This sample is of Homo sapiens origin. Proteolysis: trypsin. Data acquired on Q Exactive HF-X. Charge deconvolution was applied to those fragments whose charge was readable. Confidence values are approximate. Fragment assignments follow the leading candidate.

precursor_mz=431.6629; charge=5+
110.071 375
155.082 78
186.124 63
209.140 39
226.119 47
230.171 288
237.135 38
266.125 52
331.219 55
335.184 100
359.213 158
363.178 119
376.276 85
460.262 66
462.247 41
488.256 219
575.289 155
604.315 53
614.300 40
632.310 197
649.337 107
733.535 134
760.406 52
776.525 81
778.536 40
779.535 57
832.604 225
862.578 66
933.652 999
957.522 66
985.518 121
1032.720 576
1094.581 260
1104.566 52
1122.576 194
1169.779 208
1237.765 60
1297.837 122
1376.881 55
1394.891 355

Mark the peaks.
y1 = 376.276 | y2 = 733.535 | y3 = 832.604 | y4 = 933.652 | y5 = 1032.720 | y6 = 1169.779 | y8 = 1297.837 | y9 = 1394.891 | b5 = 760.406 | b8 = 985.518 | b9 = 1122.576 | y9-H2O = 1376.881 | b9-H2O = 1104.566 | a8 = 957.522 | a9 = 1094.581 | internal PG = 155.082 | internal HV-CO = 209.140 | internal PGA = 226.119 | internal HV = 237.135 | internal GAH = 266.125 | internal PGAH = 363.178 | internal PGAHV = 462.247 | immonium H = 110.071 | tag ion = 230.171

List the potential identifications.
EESGK(tmt)PGAHVTVK(tmt)K(tmt) (confidence 99%)

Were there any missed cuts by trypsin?
The sequence shows 1: after K13.

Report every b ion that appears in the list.
b5, b8 and b9.

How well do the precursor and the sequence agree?
Since the calculated m/z is 431.6628, the error works out to +0.2 ppm.